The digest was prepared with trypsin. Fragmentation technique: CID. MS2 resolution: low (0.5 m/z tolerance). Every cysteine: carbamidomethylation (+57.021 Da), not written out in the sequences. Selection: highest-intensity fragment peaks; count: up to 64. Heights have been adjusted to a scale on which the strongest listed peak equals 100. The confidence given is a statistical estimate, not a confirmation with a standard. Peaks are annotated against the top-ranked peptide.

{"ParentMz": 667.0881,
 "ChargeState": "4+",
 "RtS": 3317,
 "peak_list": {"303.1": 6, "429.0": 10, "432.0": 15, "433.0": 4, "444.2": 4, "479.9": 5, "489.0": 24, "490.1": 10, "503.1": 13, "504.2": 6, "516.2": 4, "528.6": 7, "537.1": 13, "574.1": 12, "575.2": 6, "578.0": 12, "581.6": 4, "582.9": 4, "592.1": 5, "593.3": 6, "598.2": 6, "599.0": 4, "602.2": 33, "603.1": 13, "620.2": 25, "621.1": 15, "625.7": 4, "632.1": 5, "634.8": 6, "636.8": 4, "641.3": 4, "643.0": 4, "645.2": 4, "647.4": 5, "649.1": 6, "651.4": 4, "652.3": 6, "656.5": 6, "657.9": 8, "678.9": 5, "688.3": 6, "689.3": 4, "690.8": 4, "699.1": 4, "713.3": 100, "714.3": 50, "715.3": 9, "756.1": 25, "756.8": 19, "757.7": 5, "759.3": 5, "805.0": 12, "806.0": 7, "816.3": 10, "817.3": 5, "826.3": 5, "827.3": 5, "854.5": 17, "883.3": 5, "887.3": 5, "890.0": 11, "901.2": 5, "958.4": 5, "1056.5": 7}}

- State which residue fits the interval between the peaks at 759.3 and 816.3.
  The peaks are 57.0 apart, matching glycine (G) with residue mass 57.0.

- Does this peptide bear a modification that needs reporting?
  Modifications to report: none.

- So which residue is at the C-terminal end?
  That is lysine (K).

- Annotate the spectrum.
  688.3 -> y7; 759.3 -> y8 +A; 816.3 -> y9 +G; 958.4 -> y11 +AA; 578.0 -> y13^2 +PV; 756.1 -> y16^2 +LQD; 1056.5 -> b9; 756.8 -> b13^2; 805.0 -> b14^2 +P; 537.1 -> b14^3; 854.5 -> b15^2 +V; 890.0 -> b16^2 +A; 817.3 -> y9 M+1

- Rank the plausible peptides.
    RADSSDWTHVLQDPVAAGAGDAGLKK	near certain, 99%

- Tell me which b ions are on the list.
  b9, b13, b14, b15 and b16.

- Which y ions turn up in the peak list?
  y7, y8, y9, y11, y13 and y16.

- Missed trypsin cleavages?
  Missed sites: 2, after R1 and K25.